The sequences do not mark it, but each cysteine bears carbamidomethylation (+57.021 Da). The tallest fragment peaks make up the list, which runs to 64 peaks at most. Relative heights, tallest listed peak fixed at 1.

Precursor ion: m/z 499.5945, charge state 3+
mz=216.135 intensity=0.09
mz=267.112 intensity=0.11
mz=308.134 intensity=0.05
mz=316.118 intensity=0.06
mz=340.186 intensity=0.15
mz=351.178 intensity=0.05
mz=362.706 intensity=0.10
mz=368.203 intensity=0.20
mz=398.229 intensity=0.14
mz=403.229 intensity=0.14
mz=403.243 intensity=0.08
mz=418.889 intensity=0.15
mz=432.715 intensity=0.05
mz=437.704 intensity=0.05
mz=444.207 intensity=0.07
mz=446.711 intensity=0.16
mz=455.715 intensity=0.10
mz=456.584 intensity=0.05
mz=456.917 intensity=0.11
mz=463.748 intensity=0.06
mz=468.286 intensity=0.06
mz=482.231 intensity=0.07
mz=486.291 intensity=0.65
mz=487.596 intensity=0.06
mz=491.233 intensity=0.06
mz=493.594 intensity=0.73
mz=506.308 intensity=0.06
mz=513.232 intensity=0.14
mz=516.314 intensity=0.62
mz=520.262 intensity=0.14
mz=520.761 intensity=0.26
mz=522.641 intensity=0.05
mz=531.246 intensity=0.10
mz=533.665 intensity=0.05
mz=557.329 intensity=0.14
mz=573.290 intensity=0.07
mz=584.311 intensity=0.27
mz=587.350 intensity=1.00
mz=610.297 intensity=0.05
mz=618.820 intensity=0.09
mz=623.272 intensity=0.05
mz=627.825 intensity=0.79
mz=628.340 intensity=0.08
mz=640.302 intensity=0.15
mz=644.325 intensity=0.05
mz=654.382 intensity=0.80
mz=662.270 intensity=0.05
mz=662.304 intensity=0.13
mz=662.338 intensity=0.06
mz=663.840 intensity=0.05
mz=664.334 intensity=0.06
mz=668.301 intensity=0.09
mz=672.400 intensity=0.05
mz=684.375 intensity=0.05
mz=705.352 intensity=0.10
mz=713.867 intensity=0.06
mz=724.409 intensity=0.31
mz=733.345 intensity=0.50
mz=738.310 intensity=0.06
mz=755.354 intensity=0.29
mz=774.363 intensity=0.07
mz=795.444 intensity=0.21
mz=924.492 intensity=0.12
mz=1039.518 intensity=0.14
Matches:
1. EISKDEAHAILDR 99%
Elemental formula: C63H105N19O23 | Precursor mass error: -0.9 ppm | Explained intensity: 54% | Bond coverage: 10 of 12 | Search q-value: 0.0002 | From protein: Ferredoxin-type protein NapF (NEF87_004056, A0ABY6HW74) | Species: Candidatus Lokiarchaeum | Stretches of unproven order: L11-R13
Fragment ions:
mz=216.135 intensity=0.09 ann=int. SK
mz=267.112 intensity=0.11 ann=none
mz=308.134 intensity=0.05 ann=none
mz=316.118 intensity=0.06 ann=none
mz=340.186 intensity=0.15 ann=none
mz=351.178 intensity=0.05 ann=none
mz=362.706 intensity=0.10 ann=y6^2+
mz=368.203 intensity=0.20 ann=none
mz=398.229 intensity=0.14 ann=y7^2+
mz=403.229 intensity=0.14 ann=y3
mz=403.243 intensity=0.08 ann=none
mz=418.889 intensity=0.15 ann=y11^3+
mz=432.715 intensity=0.05 ann=none
mz=437.704 intensity=0.05 ann=none
mz=444.207 intensity=0.07 ann=int. KDEA
mz=446.711 intensity=0.16 ann=b8-18^2+
mz=455.715 intensity=0.10 ann=b8^2+
mz=456.584 intensity=0.05 ann=y12^3+
mz=456.917 intensity=0.11 ann=none
mz=463.748 intensity=0.06 ann=none
mz=468.286 intensity=0.06 ann=none
mz=482.231 intensity=0.07 ann=b9-18^2+
mz=486.291 intensity=0.65 ann=none
mz=487.596 intensity=0.06 ann=none
mz=491.233 intensity=0.06 ann=b9^2+
mz=493.594 intensity=0.73 ann=p-18^3+
mz=506.308 intensity=0.06 ann=none
mz=513.232 intensity=0.14 ann=none
mz=516.314 intensity=0.62 ann=y4
mz=520.262 intensity=0.14 ann=y9^2+
mz=520.761 intensity=0.26 ann=none
mz=522.641 intensity=0.05 ann=none
mz=531.246 intensity=0.10 ann=none
mz=533.665 intensity=0.05 ann=none
mz=557.329 intensity=0.14 ann=none
mz=573.290 intensity=0.07 ann=b5
mz=584.311 intensity=0.27 ann=y10^2+
mz=587.350 intensity=1.00 ann=y5
mz=610.297 intensity=0.05 ann=none
mz=618.820 intensity=0.09 ann=y11-18^2+
mz=623.272 intensity=0.05 ann=none
mz=627.825 intensity=0.79 ann=y11^2+
mz=628.340 intensity=0.08 ann=none
mz=640.302 intensity=0.15 ann=none
mz=644.325 intensity=0.05 ann=none
mz=654.382 intensity=0.80 ann=none
mz=662.270 intensity=0.05 ann=none
mz=662.304 intensity=0.13 ann=none
mz=662.338 intensity=0.06 ann=none
mz=663.840 intensity=0.05 ann=none
mz=664.334 intensity=0.06 ann=none
mz=668.301 intensity=0.09 ann=none
mz=672.400 intensity=0.05 ann=none
mz=684.375 intensity=0.05 ann=y12^2+
mz=705.352 intensity=0.10 ann=none
mz=713.867 intensity=0.06 ann=none
mz=724.409 intensity=0.31 ann=y6
mz=733.345 intensity=0.50 ann=none
mz=738.310 intensity=0.06 ann=none
mz=755.354 intensity=0.29 ann=b7-18
mz=774.363 intensity=0.07 ann=none
mz=795.444 intensity=0.21 ann=y7
mz=924.492 intensity=0.12 ann=y8
mz=1039.518 intensity=0.14 ann=y9

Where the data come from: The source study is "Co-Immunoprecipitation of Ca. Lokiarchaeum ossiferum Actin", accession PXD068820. Material from Candidatus Lokiarchaeum ossiferum was analysed. Recorded for this sample: material: formaldehyde-crosslinked cell lysate; treatment: anti-Lokiactin antibody pull-down; extract: immunoprecipitation, on-bead digest. Peptides were generated by digestion with trypsin. Instrument used: timsTOF HT.